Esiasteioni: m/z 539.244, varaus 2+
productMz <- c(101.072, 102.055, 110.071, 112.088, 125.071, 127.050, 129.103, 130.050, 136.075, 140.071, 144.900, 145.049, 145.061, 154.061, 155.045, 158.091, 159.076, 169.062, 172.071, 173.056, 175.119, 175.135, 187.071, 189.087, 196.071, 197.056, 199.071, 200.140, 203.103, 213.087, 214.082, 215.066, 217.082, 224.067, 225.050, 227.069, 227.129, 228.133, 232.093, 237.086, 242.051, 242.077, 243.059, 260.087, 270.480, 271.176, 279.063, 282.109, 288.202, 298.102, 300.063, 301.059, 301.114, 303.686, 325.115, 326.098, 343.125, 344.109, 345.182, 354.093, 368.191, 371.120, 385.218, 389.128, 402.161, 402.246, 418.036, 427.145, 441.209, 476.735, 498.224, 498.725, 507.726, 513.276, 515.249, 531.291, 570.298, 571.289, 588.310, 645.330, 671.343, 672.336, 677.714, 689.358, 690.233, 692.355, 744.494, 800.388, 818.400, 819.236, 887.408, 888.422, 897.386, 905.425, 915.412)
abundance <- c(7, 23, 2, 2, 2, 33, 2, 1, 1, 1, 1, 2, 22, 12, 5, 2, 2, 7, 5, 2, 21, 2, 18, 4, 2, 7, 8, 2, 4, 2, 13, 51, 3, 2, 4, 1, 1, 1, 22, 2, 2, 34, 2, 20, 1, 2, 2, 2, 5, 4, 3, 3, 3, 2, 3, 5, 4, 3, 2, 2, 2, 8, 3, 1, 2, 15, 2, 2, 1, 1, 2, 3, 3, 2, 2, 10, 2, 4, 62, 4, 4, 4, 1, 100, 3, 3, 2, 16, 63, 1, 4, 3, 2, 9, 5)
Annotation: 175.119 = y1+, 288.202 = y2+, 402.246 = y3+, 531.291 = y4+, 588.310 = y5+, 689.358 = y6+, 345.182 = y6++, 818.400 = y7+, 905.425 = y8+, 173.056 = b1+, 260.087 = b2+, 389.128 = b3+, 158.091 = y1-NH3+, 271.176 = y2-NH3+, 385.218 = y3-NH3+, 513.276 = y4-H2O+, 570.298 = y5-H2O+, 571.289 = y5-NH3+, 671.343 = y6-H2O+, 672.336 = y6-NH3+, 800.388 = y7-H2O+, 242.077 = b2-H2O+, 371.120 = b3-H2O+, 145.061 = a1+, 232.093 = a2+, 159.076 = int. TG, 169.062 = int. GE-H2O, 187.071 = int. GE, 189.087 = int. SE-CO, 199.071 = int. SE-H2O, 200.140 = int. NI-CO, 217.082 = int. SE, 228.133 = int. NI, 301.114 = int. GEN, 402.161 = int. TGEN, 102.055 = immonium E, 112.088 = immonium R-NH3
Putative peptide: [Carbamidomethyl]-DSETGENIR
How sure: favoured
Competing matches: D[Carbamidomethyl]SETGENIR (outside chance)
The peaks do not settle the modification site.
Source protein: Stress-70 protein, mitochondrial (Hspa9, P38647)
Position in protein: 626-634
Species: Mus musculus

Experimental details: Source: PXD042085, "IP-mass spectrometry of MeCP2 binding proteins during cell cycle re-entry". The material is from Mus musculus. Sample conditions: strain: NIH3T3; material: cells; time: 9 hours. Proteolytic enzyme: trypsin. Instrument of acquisition: Q Exactive.